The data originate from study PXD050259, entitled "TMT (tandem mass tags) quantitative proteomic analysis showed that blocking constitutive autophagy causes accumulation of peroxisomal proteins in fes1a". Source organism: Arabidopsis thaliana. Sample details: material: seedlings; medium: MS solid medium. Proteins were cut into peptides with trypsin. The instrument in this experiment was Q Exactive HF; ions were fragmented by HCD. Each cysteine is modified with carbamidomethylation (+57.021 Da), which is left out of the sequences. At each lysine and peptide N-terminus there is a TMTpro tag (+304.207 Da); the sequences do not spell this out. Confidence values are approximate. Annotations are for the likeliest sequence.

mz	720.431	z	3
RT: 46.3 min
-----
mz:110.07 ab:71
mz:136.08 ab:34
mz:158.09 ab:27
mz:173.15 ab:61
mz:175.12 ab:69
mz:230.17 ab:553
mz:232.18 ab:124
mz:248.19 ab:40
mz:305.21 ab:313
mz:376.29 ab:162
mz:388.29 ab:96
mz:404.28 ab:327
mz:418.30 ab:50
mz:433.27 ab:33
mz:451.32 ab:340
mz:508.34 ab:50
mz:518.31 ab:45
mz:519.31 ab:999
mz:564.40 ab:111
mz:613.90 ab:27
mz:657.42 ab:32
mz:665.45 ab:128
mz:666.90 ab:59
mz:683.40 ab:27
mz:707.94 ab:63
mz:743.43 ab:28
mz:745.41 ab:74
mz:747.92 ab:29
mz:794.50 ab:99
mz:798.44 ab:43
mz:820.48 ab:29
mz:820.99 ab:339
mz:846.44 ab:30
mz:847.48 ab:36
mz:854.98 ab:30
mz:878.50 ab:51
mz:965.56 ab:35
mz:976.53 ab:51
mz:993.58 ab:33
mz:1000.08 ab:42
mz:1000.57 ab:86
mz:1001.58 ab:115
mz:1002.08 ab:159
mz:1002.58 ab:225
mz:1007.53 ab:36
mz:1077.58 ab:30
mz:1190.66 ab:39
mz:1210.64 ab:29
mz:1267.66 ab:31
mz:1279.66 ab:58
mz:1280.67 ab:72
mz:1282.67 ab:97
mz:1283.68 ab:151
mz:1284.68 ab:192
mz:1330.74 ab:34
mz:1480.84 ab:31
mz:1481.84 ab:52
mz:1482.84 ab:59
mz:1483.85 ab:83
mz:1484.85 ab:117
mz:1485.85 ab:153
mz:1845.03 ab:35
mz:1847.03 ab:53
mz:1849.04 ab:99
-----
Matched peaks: intact tag = 305.21; a1 = 376.29; b1 = 404.28; y1 = 451.32; b2 = 519.31; y2 = 564.40; y5++ = 613.90; y6++ = 657.42; y3 = 665.45; b7++ = 683.40; y7++ = 707.94; b4 = 745.41; b8++ = 747.92; y4 = 794.50; b9++ = 798.44; y9++ = 820.99; int. PETSK = 847.48; b10++ = 854.98; y10++ = 878.50; int. PETSKE = 976.53
Plausible peptides:
1. VDPETSKETLK (firm, 99%)
Molecular formula: C77[13C]21H166N16[15N]6O30
Matched intensity: 48%
Bonds covered: 9 of 10
Residues the ladder does not order: P3-E4